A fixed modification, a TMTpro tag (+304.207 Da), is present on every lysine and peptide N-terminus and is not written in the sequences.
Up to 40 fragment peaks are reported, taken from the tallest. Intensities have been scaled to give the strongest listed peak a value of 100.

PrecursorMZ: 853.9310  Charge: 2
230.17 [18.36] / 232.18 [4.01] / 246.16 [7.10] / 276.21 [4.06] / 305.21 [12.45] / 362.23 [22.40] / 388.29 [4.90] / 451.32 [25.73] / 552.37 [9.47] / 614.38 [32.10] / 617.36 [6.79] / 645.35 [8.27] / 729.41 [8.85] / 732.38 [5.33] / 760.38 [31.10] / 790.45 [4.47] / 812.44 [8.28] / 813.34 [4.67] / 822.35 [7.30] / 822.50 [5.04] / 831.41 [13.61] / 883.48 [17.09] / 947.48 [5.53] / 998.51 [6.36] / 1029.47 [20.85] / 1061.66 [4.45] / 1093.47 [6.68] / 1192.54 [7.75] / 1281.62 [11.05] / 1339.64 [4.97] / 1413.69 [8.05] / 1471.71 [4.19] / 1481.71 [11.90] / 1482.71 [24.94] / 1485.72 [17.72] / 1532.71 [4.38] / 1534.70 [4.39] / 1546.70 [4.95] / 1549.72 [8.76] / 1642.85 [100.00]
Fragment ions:
451.32	y1 +K
614.38	y2 +Y
729.41	y3 +D
947.48	y5 +AM[Oxidation]
362.23	b1 +G
645.35	b4 +PGE
760.38	b5 +D
831.41	b6 +A
1093.47	b8 +M[Oxidation]D
812.44	y4-64
883.48	y5-64
1281.62	y9-64
1029.47	b8-64
1192.54	b9-64
617.36	a4
732.38	a5
305.21	cleaved tag
Proposed peptide: GPGEDAM[Oxidation]DYK
Probability correct: 99%
Also possible: none in contention
Elemental formula: C61[13C]14H117N13[15N]4O25S
Theoretical neutral mass: 1705.8478 Da
Bonds covered: 7 of 9
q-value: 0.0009
Observed mass: 1705.847 Da

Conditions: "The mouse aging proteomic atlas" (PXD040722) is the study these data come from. Sampled organism(s): Mus musculus. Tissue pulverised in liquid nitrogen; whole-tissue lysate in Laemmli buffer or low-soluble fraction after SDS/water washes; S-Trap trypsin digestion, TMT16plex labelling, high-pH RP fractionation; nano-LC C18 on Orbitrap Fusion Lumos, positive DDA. Experimental condition: strain: C57BL/6J; genotype: wild type; mixed in run: ages 6, 15, 24 and 30 months. Proteins were proteolysed with trypsin. Data acquired on Orbitrap Fusion Lumos.